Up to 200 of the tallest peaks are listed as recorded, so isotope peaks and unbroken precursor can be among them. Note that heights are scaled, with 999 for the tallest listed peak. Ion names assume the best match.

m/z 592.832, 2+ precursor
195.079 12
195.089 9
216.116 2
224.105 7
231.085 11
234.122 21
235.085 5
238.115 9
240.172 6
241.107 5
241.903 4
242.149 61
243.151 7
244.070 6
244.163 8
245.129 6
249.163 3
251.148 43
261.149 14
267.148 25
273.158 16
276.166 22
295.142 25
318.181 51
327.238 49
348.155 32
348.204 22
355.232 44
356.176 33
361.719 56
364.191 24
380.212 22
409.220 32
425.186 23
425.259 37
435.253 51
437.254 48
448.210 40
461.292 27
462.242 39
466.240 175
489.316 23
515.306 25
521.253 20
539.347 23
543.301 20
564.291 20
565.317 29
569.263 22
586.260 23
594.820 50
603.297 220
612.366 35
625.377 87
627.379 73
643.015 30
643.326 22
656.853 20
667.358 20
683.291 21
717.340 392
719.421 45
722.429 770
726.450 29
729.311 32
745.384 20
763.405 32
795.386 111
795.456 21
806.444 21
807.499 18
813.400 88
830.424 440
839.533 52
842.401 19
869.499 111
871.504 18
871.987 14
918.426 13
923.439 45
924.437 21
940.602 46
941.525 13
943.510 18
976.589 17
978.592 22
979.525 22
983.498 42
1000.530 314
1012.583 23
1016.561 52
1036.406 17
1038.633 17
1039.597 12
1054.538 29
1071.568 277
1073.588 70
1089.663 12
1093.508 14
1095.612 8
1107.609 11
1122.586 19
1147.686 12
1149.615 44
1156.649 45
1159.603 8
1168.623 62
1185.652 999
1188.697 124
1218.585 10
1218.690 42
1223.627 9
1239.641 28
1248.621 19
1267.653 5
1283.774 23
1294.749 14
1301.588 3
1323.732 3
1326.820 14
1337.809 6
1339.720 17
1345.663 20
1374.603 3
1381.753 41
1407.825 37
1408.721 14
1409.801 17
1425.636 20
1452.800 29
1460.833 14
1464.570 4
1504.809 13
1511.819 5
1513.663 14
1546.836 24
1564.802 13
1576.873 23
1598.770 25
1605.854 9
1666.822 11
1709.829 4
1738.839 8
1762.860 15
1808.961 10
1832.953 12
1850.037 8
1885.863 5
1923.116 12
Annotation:
409.220: y3
466.240: y4
603.297: y5
717.340: y6
830.424: y7
943.510: y8
1000.530: y9
1071.568: y10
242.149: b3
355.232: b4
719.421: b7
813.400: y7-NH3
983.498: y9-NH3
1054.538: y10-NH3
380.212: b8-NH3^2
327.238: a4
243.151: b3 13C
Candidate sequences:
1) LAGIINHGYAR (0.99)
Share of listed intensity explained: 31% | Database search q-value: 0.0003 | Species: Mus musculus | Measured neutral mass: 1183.649 Da

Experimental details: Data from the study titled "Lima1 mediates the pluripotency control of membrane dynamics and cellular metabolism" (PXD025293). Sample source (organism): Mus musculus. Recorded for this sample: treatment: proximity-dependent biotinylation of Lima1 interactors; extract: anti-biotin antibody enrichment of biotinylated peptides. The protease used was trypsin. The measurements were made on timsTOF Pro. Fragment peaks have been charge-reduced to 1+ wherever their charge could be determined.